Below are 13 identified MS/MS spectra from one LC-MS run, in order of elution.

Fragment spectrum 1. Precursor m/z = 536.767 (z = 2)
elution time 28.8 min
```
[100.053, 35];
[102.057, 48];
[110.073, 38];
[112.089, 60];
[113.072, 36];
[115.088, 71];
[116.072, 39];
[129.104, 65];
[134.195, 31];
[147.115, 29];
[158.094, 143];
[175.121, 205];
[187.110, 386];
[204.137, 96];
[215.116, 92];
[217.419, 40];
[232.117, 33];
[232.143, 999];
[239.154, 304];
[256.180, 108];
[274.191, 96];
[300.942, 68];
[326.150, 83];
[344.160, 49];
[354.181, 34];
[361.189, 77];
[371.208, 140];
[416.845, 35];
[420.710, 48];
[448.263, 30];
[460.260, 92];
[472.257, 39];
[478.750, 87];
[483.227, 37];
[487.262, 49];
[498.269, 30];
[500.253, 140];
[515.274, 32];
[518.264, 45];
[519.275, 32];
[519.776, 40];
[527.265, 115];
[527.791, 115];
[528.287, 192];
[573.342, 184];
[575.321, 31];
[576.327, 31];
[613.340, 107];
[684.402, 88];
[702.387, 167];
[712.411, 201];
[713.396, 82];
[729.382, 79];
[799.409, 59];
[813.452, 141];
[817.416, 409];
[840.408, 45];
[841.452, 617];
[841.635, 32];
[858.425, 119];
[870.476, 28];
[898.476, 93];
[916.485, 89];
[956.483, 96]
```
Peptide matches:
1. DVESGHMIGK [0.90]
Elemental formula: C44H73N13O16S | Intensity explained: 14% | Bonds covered: 5 of 9 | Residues the ladder does not order: D1-V2, S4-H6, M7-I8
What each peak is:
  102.057 E immonium
  110.073 H immonium
  129.104 y_1-H2O
  147.115 y_1
  187.110 a_2
  204.137 y_2
  420.710 y_8-H2O^2
  448.263 y_4
  729.382 y_7
  840.408 y_8-H2O
  858.425 y_8
Looks chimeric with: VRDELVEGR, charge 2, m/z 536.80; its peaks: y_1 175.121, y_2 232.143, b_2 256.180, y_3 361.189, b_3 371.208, y_4 460.260, b_4 500.253, y_5 573.342, b_5 613.340, y_6 702.387, b_6 712.411, y_7 817.416, b_7 841.452, b_8 898.476

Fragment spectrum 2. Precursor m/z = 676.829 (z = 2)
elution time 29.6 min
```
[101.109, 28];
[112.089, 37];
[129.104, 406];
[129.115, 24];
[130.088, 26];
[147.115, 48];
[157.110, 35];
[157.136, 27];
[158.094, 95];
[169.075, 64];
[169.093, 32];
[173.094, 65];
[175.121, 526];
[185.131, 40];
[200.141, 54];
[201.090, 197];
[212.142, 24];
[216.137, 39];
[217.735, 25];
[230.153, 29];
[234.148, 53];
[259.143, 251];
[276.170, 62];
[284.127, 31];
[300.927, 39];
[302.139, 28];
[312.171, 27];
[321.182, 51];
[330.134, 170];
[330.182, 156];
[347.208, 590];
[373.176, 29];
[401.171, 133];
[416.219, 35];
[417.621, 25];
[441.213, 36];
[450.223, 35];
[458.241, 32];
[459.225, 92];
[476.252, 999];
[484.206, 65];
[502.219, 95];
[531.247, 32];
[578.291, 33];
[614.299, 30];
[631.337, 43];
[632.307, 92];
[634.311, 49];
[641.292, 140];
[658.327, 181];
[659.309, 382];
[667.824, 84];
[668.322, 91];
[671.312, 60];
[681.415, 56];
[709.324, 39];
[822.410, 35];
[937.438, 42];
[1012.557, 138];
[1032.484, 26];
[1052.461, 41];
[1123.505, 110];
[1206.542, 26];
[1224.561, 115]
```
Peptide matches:
1. KTADDLMQESSK [0.90]
Elemental formula: C54H93N15O23S | Intensity explained: 22% | Bonds covered: 11 of 11 | Residues the ladder does not order: none
What each peak is:
  101.109 a_1
  129.104 y_1-H2O
  130.088 y_1-NH3
  147.115 y_1
  212.142 b_2-H2O
  216.137 y_2-H2O
  230.153 b_2
  234.148 y_2
  321.182 y_3
  416.219 b_4
  450.223 y_4
  531.247 b_5
  578.291 y_5
  667.824 p-H2O^2
  668.322 p-NH3^2
  709.324 y_6
  822.410 y_7
  937.438 y_8
  1032.484 b_9
  1052.461 y_9
  1123.505 y_10
  1206.542 b_11
  1224.561 y_11

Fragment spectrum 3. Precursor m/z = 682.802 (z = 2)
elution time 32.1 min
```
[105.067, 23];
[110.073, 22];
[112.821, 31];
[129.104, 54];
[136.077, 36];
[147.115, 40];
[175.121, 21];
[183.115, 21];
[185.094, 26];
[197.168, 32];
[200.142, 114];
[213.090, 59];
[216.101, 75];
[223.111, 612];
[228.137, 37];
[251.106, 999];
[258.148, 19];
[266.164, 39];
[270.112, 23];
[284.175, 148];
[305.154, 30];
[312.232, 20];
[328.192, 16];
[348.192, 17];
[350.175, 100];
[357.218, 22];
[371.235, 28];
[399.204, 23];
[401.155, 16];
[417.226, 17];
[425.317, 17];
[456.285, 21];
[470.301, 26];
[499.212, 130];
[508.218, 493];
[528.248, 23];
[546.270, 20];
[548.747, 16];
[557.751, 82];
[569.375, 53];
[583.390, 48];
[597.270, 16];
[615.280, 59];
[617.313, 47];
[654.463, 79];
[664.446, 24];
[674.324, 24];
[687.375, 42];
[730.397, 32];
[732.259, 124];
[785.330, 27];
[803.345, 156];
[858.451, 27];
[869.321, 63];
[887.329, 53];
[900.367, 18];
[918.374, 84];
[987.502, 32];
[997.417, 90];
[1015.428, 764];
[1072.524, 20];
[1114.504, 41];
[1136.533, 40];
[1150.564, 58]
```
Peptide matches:
1. SYVPDGMSEDHK [0.99]
Elemental formula: C57H85N15O22S | Intensity explained: 75% | Bonds covered: 9 of 11 | Residues the ladder does not order: S1-Y2, G6-M7
What each peak is:
  110.073 H immonium
  129.104 y_1-H2O
  136.077 Y immonium
  147.115 y_1
  185.094 PD-CO internal
  213.090 PD internal
  223.111 a_2
  251.106 b_2
  266.164 y_2-H2O
  270.112 PDG internal
  284.175 y_2
  350.175 b_3
  399.204 y_3
  401.155 PDGM internal
  499.212 y_9-H2O^2
  508.218 y_9^2
  528.248 y_4
  548.747 y_10-H2O^2
  557.751 y_10^2
  597.270 y_5-H2O
  615.280 y_5
  785.330 y_7-H2O
  803.345 y_7
  900.367 y_8-H2O
  918.374 y_8
  997.417 y_9-H2O
  1015.428 y_9
  1114.504 y_10

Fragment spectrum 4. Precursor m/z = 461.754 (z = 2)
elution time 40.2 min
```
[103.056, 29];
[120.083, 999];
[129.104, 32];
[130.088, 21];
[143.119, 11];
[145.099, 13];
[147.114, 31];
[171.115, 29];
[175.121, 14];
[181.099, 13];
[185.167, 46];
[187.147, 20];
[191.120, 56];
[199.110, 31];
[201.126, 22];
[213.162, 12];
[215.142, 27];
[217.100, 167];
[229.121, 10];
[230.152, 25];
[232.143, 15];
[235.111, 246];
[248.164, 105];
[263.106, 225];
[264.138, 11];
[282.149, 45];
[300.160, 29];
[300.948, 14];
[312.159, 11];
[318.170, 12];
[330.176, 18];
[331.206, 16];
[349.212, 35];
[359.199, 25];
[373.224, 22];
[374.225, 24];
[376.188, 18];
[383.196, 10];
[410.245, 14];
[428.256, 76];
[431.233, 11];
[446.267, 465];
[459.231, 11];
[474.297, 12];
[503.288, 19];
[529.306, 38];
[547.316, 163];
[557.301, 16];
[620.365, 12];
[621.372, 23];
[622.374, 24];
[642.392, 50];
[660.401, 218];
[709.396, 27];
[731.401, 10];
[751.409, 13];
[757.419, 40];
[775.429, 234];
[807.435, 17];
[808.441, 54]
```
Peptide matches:
1. FDLTPTTK [0.99]
Elemental formula: C42H67N9O14 | Intensity explained: 81% | Bonds covered: 7 of 7 | Residues the ladder does not order: none
What each peak is:
  120.083 F immonium
  129.104 y_1-H2O
  130.088 y_1-NH3
  147.114 y_1
  171.115 TP-CO internal
  181.099 TP-H2O internal
  187.147 LT-CO internal
  199.110 TP internal
  201.126 DL-CO internal
  215.142 LT internal
  229.121 DL internal
  230.152 y_2-H2O
  235.111 a_2
  248.164 y_2
  263.106 b_2
  282.149 TPT-H2O internal
  300.160 TPT internal
  331.206 y_3-H2O
  349.212 y_3
  376.188 b_3
  428.256 y_4-H2O
  446.267 y_4
  459.231 b_4-H2O
  529.306 y_5-H2O
  547.316 y_5
  642.392 y_6-H2O
  660.401 y_6
  757.419 y_7-H2O
  775.429 y_7

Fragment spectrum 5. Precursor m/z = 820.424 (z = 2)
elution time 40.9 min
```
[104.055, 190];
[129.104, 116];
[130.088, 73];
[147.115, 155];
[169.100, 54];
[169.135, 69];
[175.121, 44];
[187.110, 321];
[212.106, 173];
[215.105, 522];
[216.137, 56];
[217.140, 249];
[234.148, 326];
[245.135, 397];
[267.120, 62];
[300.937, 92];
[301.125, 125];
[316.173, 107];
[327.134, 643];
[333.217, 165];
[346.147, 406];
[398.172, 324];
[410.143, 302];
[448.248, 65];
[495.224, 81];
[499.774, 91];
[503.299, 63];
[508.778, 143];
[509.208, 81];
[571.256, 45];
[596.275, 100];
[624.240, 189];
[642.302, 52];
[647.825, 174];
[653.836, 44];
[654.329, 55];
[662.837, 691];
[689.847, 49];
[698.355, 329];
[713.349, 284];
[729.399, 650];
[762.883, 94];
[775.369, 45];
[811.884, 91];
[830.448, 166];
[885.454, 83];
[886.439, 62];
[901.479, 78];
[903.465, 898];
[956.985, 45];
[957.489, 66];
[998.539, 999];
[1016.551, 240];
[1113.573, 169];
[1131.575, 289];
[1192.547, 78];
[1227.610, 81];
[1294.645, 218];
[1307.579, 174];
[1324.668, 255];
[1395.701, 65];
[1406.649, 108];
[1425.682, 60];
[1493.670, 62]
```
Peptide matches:
1. IMAPNDPATPENTLR [0.90]
Elemental formula: C69H114N20O24S | Intensity explained: 47% | Bonds covered: 10 of 14 | Residues the ladder does not order: I1-M2, P10-E11, N12-L14
What each peak is:
  104.055 M immonium
  175.121 y_1
  217.140 a_2
  245.135 b_2
  316.173 b_3
  327.134 PND internal
  398.172 APND internal
  495.224 PNDPA internal
  499.774 y_9^2
  503.299 y_4
  596.275 PNDPAT internal
  642.302 b_6
  653.836 y_12-H2O^2
  654.329 y_12-NH3^2
  662.837 y_12^2
  689.847 y_13-NH3^2
  698.355 y_13^2
  729.399 y_6
  830.448 y_7
  901.479 y_8
  998.539 y_9
  1113.573 y_10
  1227.610 y_11
  1324.668 y_12
  1395.701 y_13

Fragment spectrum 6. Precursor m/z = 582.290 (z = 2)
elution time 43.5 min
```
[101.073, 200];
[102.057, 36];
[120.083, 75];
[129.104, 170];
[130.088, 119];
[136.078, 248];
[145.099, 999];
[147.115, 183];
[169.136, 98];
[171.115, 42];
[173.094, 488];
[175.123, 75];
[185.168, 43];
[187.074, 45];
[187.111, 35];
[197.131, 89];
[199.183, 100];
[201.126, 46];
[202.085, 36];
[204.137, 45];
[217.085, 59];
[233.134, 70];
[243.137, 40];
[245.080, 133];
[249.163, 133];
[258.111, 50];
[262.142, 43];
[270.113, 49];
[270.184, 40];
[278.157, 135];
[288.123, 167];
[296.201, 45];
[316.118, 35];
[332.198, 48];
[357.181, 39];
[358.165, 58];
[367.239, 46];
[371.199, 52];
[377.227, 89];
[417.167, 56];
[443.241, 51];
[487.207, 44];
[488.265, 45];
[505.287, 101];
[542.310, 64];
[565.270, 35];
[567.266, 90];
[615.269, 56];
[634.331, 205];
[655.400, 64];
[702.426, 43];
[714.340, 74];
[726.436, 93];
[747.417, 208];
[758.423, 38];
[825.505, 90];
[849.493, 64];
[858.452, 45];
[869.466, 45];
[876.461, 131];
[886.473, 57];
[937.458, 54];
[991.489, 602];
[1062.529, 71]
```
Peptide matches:
1. TADELEQVMK [0.99]
Elemental formula: C48H82N12O19S | Intensity explained: 67% | Bonds covered: 9 of 9 | Residues the ladder does not order: none
What each peak is:
  101.073 Q immonium
  102.057 E immonium
  129.104 y_1-H2O
  130.088 y_1-NH3
  145.099 a_2
  147.115 y_1
  173.094 b_2
  187.074 AD internal
  217.085 DE-CO internal
  243.137 EL internal
  245.080 DE internal
  258.111 EQ internal
  270.113 b_3-H2O
  278.157 y_2
  288.123 b_3
  316.118 ADE internal
  357.181 EQV internal
  358.165 DEL internal
  371.199 LEQ internal
  377.227 y_3
  417.167 b_4
  487.207 DELE internal
  488.265 y_4-NH3
  505.287 y_4
  634.331 y_5
  747.417 y_6
  858.452 y_7-H2O
  876.461 y_7
  991.489 y_8
  1062.529 y_9

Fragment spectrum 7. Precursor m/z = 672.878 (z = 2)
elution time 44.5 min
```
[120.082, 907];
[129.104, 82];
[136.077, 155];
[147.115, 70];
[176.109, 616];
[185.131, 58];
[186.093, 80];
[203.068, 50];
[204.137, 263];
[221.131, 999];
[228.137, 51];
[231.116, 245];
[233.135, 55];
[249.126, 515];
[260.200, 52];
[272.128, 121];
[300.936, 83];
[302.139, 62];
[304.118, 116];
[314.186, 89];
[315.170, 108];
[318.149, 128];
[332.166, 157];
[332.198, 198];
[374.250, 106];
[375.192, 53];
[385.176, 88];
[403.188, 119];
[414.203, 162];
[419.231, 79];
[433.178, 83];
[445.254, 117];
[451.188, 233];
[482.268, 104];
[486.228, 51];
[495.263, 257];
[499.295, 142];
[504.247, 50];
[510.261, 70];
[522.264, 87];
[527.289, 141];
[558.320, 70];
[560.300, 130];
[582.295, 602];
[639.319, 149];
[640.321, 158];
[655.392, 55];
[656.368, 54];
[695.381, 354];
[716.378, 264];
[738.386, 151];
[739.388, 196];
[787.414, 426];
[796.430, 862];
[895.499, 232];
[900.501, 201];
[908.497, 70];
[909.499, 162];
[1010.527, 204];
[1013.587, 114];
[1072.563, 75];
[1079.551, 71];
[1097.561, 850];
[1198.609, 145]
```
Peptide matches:
1. LAM[Oxidation]LLAGQENIR [0.90]
Elemental formula: C57H101N17O18S | Intensity explained: 10% | Bonds covered: 5 of 11 | Residues the ladder does not order: L1-A2, G7-R12
What each peak is:
  185.131 b_2
  332.166 b_3
  445.254 b_4
  716.378 y_6
  787.414 y_7
  900.501 y_8
  1013.587 y_9
Looks chimeric with: FTSDVTLSYQGK, charge 2, m/z 673.34; its peaks: y_1 147.115, y_2 204.137, b_2 249.126, y_3 332.198, b_4 451.188, y_4 495.263, y_5 582.295, y_6 695.381, y_7 796.430, y_8 895.499, y_9 1010.527, y_10 1097.561, y_11 1198.609

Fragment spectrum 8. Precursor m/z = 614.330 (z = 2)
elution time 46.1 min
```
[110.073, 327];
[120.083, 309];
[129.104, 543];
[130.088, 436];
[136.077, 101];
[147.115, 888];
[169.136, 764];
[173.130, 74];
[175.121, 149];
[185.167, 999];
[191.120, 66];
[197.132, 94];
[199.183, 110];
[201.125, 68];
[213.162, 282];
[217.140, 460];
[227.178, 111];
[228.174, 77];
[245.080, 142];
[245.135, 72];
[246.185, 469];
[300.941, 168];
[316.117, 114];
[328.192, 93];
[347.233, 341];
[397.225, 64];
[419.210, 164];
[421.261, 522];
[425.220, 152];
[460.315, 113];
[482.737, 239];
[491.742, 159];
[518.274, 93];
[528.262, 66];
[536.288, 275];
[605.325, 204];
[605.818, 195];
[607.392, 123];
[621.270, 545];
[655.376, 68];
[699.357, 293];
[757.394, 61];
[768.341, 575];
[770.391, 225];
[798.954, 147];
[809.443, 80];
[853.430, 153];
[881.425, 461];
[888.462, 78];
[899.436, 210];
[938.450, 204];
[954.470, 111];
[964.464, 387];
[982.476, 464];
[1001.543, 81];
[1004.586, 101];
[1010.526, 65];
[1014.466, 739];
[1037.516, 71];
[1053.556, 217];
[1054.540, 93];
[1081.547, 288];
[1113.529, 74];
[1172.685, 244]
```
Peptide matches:
1. RFDSDFLTVK [0.99]
Elemental formula: C56H86N14O17 | Intensity explained: 48% | Bonds covered: 6 of 9 | Residues the ladder does not order: R1-D3, S4-D5
What each peak is:
  120.083 F immonium
  129.104 y_1-H2O
  130.088 y_1-NH3
  147.115 y_1
  173.130 TV-CO internal
  201.125 TV internal
  228.174 y_2-H2O
  246.185 y_2
  347.233 y_3
  419.210 b_3
  460.315 y_4
  482.737 b_8-H2O^2
  491.742 b_8^2
  605.325 p-H2O^2
  605.818 p-NH3^2
  607.392 y_5
  621.270 b_5
  768.341 b_6
  809.443 y_7
  853.430 a_7
  881.425 b_7
  964.464 b_8-H2O
  982.476 b_8
  1053.556 a_9
  1081.547 b_9

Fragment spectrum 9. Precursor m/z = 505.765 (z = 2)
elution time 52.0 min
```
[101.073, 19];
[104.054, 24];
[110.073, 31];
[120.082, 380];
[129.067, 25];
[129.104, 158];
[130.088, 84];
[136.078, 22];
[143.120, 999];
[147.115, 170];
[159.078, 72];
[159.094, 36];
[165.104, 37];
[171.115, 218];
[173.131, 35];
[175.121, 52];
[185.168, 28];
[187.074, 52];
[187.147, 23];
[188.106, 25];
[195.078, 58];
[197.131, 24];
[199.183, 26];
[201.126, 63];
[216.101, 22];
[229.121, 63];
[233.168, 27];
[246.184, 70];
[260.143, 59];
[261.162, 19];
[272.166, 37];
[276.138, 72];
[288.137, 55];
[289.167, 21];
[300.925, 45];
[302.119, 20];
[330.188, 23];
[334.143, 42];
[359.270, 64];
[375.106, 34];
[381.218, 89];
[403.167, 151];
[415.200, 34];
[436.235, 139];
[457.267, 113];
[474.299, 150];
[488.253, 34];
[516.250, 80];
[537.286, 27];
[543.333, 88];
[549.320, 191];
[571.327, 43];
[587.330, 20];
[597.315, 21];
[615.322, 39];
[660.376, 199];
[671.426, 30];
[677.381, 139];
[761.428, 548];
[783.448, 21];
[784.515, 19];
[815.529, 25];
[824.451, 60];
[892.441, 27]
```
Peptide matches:
1. DAFQIFNR [0.99]
Elemental formula: C46H67N13O13 | Intensity explained: 21% | Bonds covered: 6 of 7 | Residues the ladder does not order: D1-A2
What each peak is:
  101.073 Q immonium
  120.082 F immonium
  159.078 a_2
  175.121 y_1
  187.074 b_2
  289.167 y_2
  334.143 b_3
  436.235 y_3
  549.320 y_4
  677.381 y_5
  824.451 y_6

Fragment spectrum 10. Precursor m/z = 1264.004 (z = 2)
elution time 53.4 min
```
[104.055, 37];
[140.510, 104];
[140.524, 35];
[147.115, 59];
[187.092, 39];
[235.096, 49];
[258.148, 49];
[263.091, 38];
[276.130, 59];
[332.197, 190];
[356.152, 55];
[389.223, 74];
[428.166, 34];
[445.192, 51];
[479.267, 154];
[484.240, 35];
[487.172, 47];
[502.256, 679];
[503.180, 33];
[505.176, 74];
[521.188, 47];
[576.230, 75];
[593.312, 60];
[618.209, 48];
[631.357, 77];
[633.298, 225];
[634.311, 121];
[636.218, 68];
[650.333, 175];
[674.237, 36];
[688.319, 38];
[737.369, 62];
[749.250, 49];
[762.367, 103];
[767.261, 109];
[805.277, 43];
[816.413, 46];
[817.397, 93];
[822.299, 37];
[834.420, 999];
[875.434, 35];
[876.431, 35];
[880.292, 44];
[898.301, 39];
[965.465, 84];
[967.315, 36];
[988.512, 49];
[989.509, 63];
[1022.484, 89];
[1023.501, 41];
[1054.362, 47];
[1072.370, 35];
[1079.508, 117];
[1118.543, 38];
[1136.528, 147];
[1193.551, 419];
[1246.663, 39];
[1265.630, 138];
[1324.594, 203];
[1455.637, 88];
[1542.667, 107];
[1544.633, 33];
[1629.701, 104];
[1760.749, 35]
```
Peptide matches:
1. MMGGSGMDMSSMMGGGGMPSGNFGQK [0.95]
Elemental formula: C98H159N29O35S7 | Intensity explained: 59% | Bonds covered: 19 of 25 | Residues the ladder does not order: G3-G6, M7-D8, G24-Q25
What each peak is:
  104.055 M immonium
  147.115 y_1
  235.096 a_2
  258.148 y_2-NH3
  263.091 b_2
  332.197 y_3
  479.267 y_4
  503.180 b_6-H2O
  521.188 b_6
  593.312 y_5
  650.333 y_6
  737.369 y_7
  749.250 b_8-H2O
  767.261 b_8
  816.413 y_8-H2O
  817.397 y_8-NH3
  834.420 y_8
  880.292 b_9-H2O
  898.301 b_9
  965.465 y_9
  1022.484 y_10
  1054.362 b_11-H2O
  1072.370 b_11
  1079.508 y_11
  1136.528 y_12
  1193.551 y_13
  1324.594 y_14
  1455.637 y_15
  1542.667 y_16
  1629.701 y_17
  1760.749 y_18

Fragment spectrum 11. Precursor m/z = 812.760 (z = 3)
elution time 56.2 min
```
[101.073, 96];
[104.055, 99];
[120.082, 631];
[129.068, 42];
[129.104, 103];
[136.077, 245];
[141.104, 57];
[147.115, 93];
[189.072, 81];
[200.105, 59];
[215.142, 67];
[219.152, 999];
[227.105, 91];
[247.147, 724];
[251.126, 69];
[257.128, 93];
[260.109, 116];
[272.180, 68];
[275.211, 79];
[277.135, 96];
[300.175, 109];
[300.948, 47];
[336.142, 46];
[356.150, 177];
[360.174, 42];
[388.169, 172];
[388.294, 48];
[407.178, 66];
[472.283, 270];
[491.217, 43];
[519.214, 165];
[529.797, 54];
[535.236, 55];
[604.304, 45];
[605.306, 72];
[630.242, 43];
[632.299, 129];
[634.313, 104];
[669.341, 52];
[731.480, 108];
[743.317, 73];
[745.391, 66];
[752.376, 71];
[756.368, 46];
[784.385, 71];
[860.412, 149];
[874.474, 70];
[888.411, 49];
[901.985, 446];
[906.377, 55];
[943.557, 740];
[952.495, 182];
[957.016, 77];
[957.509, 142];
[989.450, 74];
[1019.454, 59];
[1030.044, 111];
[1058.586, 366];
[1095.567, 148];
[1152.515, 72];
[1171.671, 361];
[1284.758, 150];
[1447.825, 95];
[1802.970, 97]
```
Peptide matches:
1. VFMGAQPEEYIIDPDTELLKK [0.99]
Elemental formula: C111H174N24O35S | Intensity explained: 84% | Bonds covered: 13 of 20 | Residues the ladder does not order: V1-F2, G4-Q6, P7-E8, P14-D15, T16-L18
What each peak is:
  101.073 Q immonium
  104.055 M immonium
  120.082 F immonium
  129.068 GA internal
  129.104 y_1-H2O
  136.077 Y immonium
  147.115 y_1
  189.072 MG internal
  200.105 AQ internal
  219.152 a_2
  227.105 PE internal
  247.147 b_2
  257.128 GAQ internal
  260.109 MGA internal
  275.211 y_2
  336.142 FMG internal
  356.150 PEE internal
  388.169 MGAQ internal
  388.294 y_3
  407.178 FMGA internal
  472.283 y_8^2
  519.214 PEEY internal
  529.797 y_9^2
  632.299 PEEYI internal
  634.313 b_6
  731.480 y_6
  745.391 PEEYII internal
  860.412 b_8
  901.985 y_15^2
  943.557 y_8
  957.016 y_16-H2O^2
  957.509 y_16-NH3^2
  989.450 b_9
  1030.044 y_18^2
  1058.586 y_9
  1095.567 y_19^2
  1152.515 b_10
  1171.671 y_10
  1284.758 y_11
  1447.825 y_12
  1802.970 y_15

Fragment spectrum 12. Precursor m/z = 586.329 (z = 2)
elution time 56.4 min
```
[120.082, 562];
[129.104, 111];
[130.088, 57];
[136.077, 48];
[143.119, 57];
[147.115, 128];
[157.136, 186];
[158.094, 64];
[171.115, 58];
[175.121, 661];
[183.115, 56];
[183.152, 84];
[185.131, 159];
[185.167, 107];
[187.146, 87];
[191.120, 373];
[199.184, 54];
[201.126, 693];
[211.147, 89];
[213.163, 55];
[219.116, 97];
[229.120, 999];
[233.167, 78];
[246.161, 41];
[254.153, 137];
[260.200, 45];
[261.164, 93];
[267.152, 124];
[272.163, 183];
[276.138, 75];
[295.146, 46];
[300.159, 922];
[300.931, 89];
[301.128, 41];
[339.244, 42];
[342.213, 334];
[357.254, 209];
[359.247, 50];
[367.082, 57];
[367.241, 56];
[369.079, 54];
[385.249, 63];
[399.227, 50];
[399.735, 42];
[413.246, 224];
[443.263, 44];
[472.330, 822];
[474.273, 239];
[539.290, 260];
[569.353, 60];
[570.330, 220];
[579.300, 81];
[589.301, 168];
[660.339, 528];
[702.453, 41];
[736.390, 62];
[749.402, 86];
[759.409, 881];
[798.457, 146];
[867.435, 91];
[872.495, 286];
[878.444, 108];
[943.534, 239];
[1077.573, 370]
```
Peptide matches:
1. DLAIVADALDR [0.99]
Elemental formula: C50H86N14O18 | Intensity explained: 54% | Bonds covered: 7 of 10 | Residues the ladder does not order: D1-L2, A8-D10
What each peak is:
  143.119 VA-CO internal
  157.136 LA-CO internal
  158.094 y_1-NH3
  171.115 VA internal
  175.121 y_1
  185.131 LA internal
  185.167 IV-CO internal
  201.126 a_2
  213.163 IV internal
  229.120 b_2
  272.163 a_3
  300.159 b_3
  385.249 a_4
  399.227 IVAD internal
  413.246 b_4
  474.273 y_4
  589.301 y_5
  660.339 y_6
  759.409 y_7
  872.495 y_8
  943.534 y_9

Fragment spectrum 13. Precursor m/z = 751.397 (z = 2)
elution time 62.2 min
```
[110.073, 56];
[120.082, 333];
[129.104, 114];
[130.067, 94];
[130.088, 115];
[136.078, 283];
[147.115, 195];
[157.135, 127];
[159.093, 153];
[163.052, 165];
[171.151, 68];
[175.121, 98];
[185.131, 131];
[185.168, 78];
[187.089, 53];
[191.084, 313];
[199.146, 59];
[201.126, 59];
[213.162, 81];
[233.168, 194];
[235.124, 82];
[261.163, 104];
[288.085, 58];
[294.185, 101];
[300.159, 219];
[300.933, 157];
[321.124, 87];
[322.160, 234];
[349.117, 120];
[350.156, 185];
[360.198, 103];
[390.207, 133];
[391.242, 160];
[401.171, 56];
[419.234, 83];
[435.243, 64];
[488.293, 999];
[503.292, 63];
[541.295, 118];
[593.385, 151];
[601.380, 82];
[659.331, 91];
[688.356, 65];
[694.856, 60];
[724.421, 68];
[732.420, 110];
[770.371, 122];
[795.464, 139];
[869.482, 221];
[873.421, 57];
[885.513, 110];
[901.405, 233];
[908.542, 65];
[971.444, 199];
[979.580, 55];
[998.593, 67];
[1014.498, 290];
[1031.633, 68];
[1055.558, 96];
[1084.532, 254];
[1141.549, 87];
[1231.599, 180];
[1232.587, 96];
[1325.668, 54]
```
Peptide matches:
1. LADFWHMLPPFK [0.99]
Elemental formula: C75H104N16O15S | Intensity explained: 46% | Bonds covered: 11 of 11 | Residues the ladder does not order: none
What each peak is:
  110.073 H immonium
  120.082 F immonium
  129.104 y_1-H2O
  130.088 y_1-NH3
  147.115 y_1
  157.135 a_2
  159.093 W immonium
  185.131 b_2
  294.185 y_2
  300.159 b_3
  391.242 y_3
  435.243 y_7^2
  488.293 y_4
  601.380 y_5
  659.331 y_10^2
  694.856 y_11^2
  732.420 y_6
  770.371 b_6
  869.482 y_7
  873.421 a_7
  901.405 b_7
  1014.498 b_8
  1055.558 y_8

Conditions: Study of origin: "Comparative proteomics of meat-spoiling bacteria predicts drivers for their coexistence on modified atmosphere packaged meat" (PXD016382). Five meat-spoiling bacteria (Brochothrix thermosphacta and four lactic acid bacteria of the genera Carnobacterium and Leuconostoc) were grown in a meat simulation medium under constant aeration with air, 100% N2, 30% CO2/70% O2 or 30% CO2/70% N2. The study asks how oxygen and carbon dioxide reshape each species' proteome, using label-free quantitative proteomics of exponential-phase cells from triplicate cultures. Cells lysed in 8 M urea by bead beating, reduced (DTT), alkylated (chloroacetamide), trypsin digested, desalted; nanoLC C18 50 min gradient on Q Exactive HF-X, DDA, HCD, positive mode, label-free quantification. The digest was prepared with trypsin. Instrument and fragmentation method: Q Exactive HF-X, HCD.